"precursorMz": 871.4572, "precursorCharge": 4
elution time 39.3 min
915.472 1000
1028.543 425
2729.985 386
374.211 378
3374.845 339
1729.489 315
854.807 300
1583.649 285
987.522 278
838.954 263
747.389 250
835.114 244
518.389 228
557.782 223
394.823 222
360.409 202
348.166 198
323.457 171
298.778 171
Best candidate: IM[Oxidation]LITVGNEILM[Oxidation]SNDPNLVNQLLPAMQNVQK, 0.60; anything else, 0.40
Peak annotations: 915.472 [y8+], 1028.543 [y9+], 374.211 [b3+], 987.522 [b9+], 747.389 [y6+]

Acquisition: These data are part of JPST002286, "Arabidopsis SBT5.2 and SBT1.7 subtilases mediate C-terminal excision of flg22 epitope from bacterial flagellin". Experimental condition: organism: Arabidopsis thaliana; strain: Columbia; material: native 2D gel piece of submerged culture medium; genotype: wild type; medium: B5 liquid medium with 1% sucrose; extract: in-gel Lys-C/trypsin digest. Protein digestion was performed with trypsin. MS/MS on Q Exactive, fragmentation by HCD.